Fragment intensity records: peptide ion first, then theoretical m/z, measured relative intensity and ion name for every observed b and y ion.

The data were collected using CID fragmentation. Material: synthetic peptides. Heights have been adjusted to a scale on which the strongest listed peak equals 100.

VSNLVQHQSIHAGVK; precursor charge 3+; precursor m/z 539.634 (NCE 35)
187.11 7 b2
246.18 1 y2
256.15 1 y5^2+
301.15 6 b3
303.20 1 y3
312.70 1 y6^2+
356.21 1 y7^2+
374.24 3 y4
389.71 1 b7^2+
414.23 8 b4
420.24 2 y8^2+
453.74 2 b8^2+
488.77 17 y9^2+
497.26 3 b9^2+
511.30 15 y5
513.30 7 b5
552.80 6 y10^2+
553.80 1 b10^2+
602.33 62 y11^2+
622.33 2 b11^2+
624.38 4 y6
641.36 2 b6
657.85 2 b12^2+
658.88 26 y12^2+
686.36 2 b13^2+
711.41 5 y7
715.90 94 y13^2+
735.89 14 b14^2+
759.41 100 y14^2+
778.42 2 b7
839.47 2 y8
906.48 1 b8
976.53 2 y9
993.51 1 b9
1104.59 1 y10
1106.60 1 b10
1203.66 1 y11

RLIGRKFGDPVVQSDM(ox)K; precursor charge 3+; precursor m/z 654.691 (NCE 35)
192.14 1 b3^2+
205.09 1 y3^2+
270.19 1 b2
294.15 5 y2
298.70 1 b5^2+
362.75 1 b6^2+
383.28 1 b3
409.18 1 y3
436.28 1 b7^2+
440.30 1 b4
460.23 1 y8^2+
496.21 1 y4
522.31 100 b9^2+
546.26 1 y10^2+
570.84 1 b10^2+
596.40 1 b5
619.79 1 y11^2+
620.37 3 b11^2+
624.27 2 y5
669.90 3 b12^2+
683.84 1 y12^2+
723.33 1 y6
724.49 1 b6
733.93 5 b13^2+
777.45 1 b14^2+
790.40 1 y14^2+
822.40 1 y7
834.96 46 b15^2+
846.94 1 y15^2+
871.56 1 b7
903.48 1 y16^2+
908.48 3 b16^2+
919.46 21 y8
928.58 1 b8
1034.48 1 y9
1043.61 2 b9
1091.50 1 y10
1140.66 1 b10
1238.57 1 y11
1239.73 1 b11
1366.67 1 y12

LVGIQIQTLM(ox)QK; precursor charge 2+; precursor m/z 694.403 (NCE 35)
213.16 8 b2
270.18 13 b3
275.17 6 y2
382.70 1 y6^2+
383.27 16 b4
422.21 65 y3
503.27 9 y8^2+
511.32 20 b5
535.29 23 y4
559.82 6 y9^2+
588.33 24 y10^2+
624.41 32 b6
636.34 54 y5
637.86 22 y11^2+
752.47 20 b7
764.40 75 y6
853.51 11 b8
877.48 65 y7
966.60 25 b9
1005.54 100 y8
1113.63 10 b10
1118.62 5 y9
1175.65 46 y10
1241.69 7 b11
1274.71 1 y11

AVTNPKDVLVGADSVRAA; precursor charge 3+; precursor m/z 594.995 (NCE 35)
171.11 1 b2
208.63 1 y4^2+
252.15 1 y5^2+
272.16 2 b3
306.18 1 b6^2+
317.19 14 y3
345.18 4 y7^2+
373.69 15 y8^2+
386.20 5 b4
413.23 2 b8^2+
416.26 26 y4
423.23 22 y9^2+
469.77 26 b9^2+
479.77 2 y10^2+
483.26 7 b5
503.29 25 y5
519.30 58 b10^2+
529.30 7 y11^2+
547.81 77 b11^2+
583.33 61 b12^2+
586.82 21 y12^2+
611.35 3 b6
618.32 49 y6
640.85 30 b13^2+
650.86 1 y13^2+
684.36 57 b14^2+
689.36 21 y7
699.39 6 y14^2+
726.38 11 b7
733.90 11 b15^2+
746.38 67 y8
756.41 5 y15^2+
806.94 8 y16^2+
811.95 100 b16^2+
825.45 10 b8
845.45 8 y9
847.47 59 b17^2+
856.47 2 y17^2+
938.53 34 b9
958.53 2 y10
1037.60 17 b10
1094.62 1 b11
1165.66 1 b12

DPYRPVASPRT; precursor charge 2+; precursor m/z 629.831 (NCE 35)
213.09 1 b2
266.15 1 y5^2+
276.17 1 y2
315.16 1 b5^2+
315.68 1 y6^2+
364.21 1 y7^2+
373.22 1 y3
376.15 1 b3
400.21 1 b7^2+
442.26 1 y8^2+
460.25 1 y4
492.25 1 b9^2+
523.79 2 y9^2+
531.29 1 y5
532.25 1 b4
570.30 1 b10^2+
572.32 100 y10^2+
727.41 2 y7
728.37 1 b6
799.41 1 b7
883.51 1 y8
886.44 1 b8
983.49 1 b9
1139.60 1 b10

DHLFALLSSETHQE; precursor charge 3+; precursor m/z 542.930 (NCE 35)
183.59 1 b3^2+
207.09 1 y3^2+
253.09 4 b2
257.13 1 b4^2+
257.62 1 y4^2+
276.12 6 y2
292.64 1 b5^2+
322.14 1 y5^2+
349.19 7 b6^2+
365.65 12 y6^2+
366.18 5 b3
405.73 95 b7^2+
409.17 54 y7^2+
413.18 18 y3
465.71 25 y8^2+
492.76 5 b9^2+
513.25 6 b4
514.23 91 y4
557.28 20 b10^2+
557.77 19 y10^2+
584.28 15 b5
607.81 19 b11^2+
631.31 2 y11^2+
643.27 37 y5
676.34 23 b12^2+
687.85 2 y12^2+
697.37 100 b6
730.30 42 y6
740.36 25 b13^2+
756.38 1 y13^2+
810.45 58 b7
817.33 59 y7
897.48 14 b8
930.42 4 y8
984.51 1 b9
1043.50 1 y9
1113.56 1 b10
1114.54 1 y10
1214.61 1 b11

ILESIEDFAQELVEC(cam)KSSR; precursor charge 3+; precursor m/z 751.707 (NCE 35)
227.18 3 b2
239.14 1 y4^2+
262.15 1 y2
319.16 1 y5^2+
349.18 1 y3
356.22 3 b3
383.68 1 y6^2+
433.21 1 y7^2+
443.25 2 b4
477.28 1 y4
489.76 1 y8^2+
554.28 1 y9^2+
556.33 4 b5
618.31 1 y10^2+
637.31 1 y5
653.82 2 y11^2+
685.38 2 b6
727.36 3 y12^2+
766.35 1 y6
784.87 12 y13^2+
800.40 1 b7
849.39 53 y14^2+
865.42 1 y7
905.94 14 y15^2+
947.47 1 b8
949.45 38 y16^2+
952.97 1 b16^2+
978.50 1 y8
996.49 1 b17^2+
1013.97 100 y17^2+
1018.51 1 b9
1070.52 7 y18^2+
1107.55 1 y9
1146.57 1 b10
1235.60 1 y10
1275.61 1 b11
1306.64 1 y11
1388.69 1 b12
1487.76 1 b13

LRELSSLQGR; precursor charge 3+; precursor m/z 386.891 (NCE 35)
175.12 11 y1
180.60 4 y3^2+
200.12 3 b3^2+
232.14 37 y2
237.15 16 y4^2+
256.66 5 b4^2+
270.19 7 b2
280.66 24 y5^2+
300.18 20 b5^2+
324.18 9 y6^2+
343.70 17 b6^2+
360.20 100 y3
380.72 87 y7^2+
399.24 4 b3
400.24 49 b7^2+
445.24 1 y8^2+
464.27 33 b8^2+
473.28 17 y4
492.78 4 b9^2+
512.32 13 b4
523.29 7 y9^2+
560.32 15 y5
599.35 20 b5
647.35 2 y6
686.38 16 b6
799.47 1 b7

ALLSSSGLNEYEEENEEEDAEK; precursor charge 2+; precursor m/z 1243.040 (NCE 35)
347.19 1 y3
385.24 2 b4
462.22 14 y4
472.28 2 b5
559.31 2 b6
591.26 15 y5
616.33 5 b7
720.30 30 y6
729.41 9 b8
757.29 1 y12^2+
843.46 8 b9
849.35 19 y7
878.84 2 y14^2+
935.38 2 y15^2+
963.39 62 y8
972.50 29 b10
1007.41 9 y17^2+
1050.92 20 y18^2+
1092.43 56 y9
1094.44 47 y19^2+
1135.56 18 b11
1150.98 50 y20^2+
1207.52 7 y21^2+
1221.48 78 y10
1264.61 11 b12
1350.52 81 y11
1393.65 15 b13
1513.58 100 y12
1522.69 18 b14
1636.73 7 b15
1642.62 37 y13
1756.67 76 y14
1765.78 12 b16
1869.75 11 y15
1894.82 8 b17
1926.77 29 y16

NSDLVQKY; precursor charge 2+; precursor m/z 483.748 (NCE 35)
182.08 56 y1
202.08 49 b2
269.16 1 y4^2+
310.18 92 y2
317.11 26 b3
325.70 1 y5^2+
383.21 1 y6^2+
393.21 27 b7^2+
426.73 18 y7^2+
430.19 50 b4
438.23 89 y3
529.26 73 b5
537.30 77 y4
650.39 35 y5
657.32 67 b6
765.41 100 y6
785.42 99 b7
852.45 11 y7

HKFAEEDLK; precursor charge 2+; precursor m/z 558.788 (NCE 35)
242.64 6 b4^2+
260.20 41 y2
266.16 19 b2
317.16 1 y5^2+
352.68 1 y6^2+
371.68 1 b6^2+
375.22 5 y3
413.23 5 b3
426.21 1 y7^2+
429.19 2 b7^2+
484.27 2 b4
485.74 3 b8^2+
490.26 22 y8^2+
504.27 12 y4
613.31 7 b5
633.31 4 y5
704.35 20 y6
742.35 6 b6
851.41 100 y7
857.38 73 b7
970.46 14 b8
979.51 14 y8